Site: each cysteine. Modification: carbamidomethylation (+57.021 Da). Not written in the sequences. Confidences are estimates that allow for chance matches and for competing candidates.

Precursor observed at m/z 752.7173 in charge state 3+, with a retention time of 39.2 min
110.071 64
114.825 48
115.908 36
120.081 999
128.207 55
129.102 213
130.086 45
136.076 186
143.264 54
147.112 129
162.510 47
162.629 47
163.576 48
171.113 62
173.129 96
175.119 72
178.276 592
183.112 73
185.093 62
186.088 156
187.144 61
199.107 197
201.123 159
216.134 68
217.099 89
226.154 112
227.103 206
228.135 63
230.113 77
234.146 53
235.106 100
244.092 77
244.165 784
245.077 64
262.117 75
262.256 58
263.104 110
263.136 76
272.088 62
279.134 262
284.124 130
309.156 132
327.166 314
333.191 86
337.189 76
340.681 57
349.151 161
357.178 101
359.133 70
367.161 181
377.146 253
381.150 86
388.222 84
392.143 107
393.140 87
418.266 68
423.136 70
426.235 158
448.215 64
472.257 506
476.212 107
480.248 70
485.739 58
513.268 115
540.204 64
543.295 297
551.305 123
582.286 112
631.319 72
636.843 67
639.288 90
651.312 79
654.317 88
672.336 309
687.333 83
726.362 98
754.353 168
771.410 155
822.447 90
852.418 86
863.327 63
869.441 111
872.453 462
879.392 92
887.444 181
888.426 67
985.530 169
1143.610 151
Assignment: PTQVSSSLSPEGTLTVEAPMPK
Estimated confidence: 99%
Next best: none
Modifications: none | Chemical formula: C97H162N24O35S | Monoisotopic mass: 2255.1355 Da | Precursor error: -2.4 ppm | Bond coverage: 15 of 21 | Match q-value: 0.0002 | Protein match: Heat shock protein beta-1 (HSPB1, P04792) | Residues: 150-171 | Organism: Homo sapiens | Peptide ends: one end was not made by the enzyme | Order taken from the database: P1-T2, L8-S9, P10-E11, G12-T13, P19-M20
Assigned peaks:
y1 147.112
y2 244.165
y4 472.257
y5 543.295
y6 672.336
y7 771.410
y8 872.453
y9 985.530
y11 1143.610
b2 199.107
b3 327.166
b4 426.235
b5 513.268
b7 687.333
b9 887.444
y1-H2O 129.102
y1-NH3 130.086
y2-H2O 226.154
y6-H2O 654.317
b3-H2O 309.156
b6-H2O 582.286
b9-H2O 869.441
a2 171.113
int(PEG) 284.124

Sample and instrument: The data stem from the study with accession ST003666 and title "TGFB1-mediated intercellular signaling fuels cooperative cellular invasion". The sample material stems from Homo sapiens. Conditioned media from leader and follower cultures; label-free LC-MS/MS proteomics on Orbitrap Fusion Lumos, searched against human UniProtKB/Swiss-Prot. The sample: material: conditioned medium; strain: leader subpopulation. The proteins underwent trypsin digestion. Spectra were recorded on Thermo Orbitrap Fusion Lumos Tribrid using HCD fragmentation.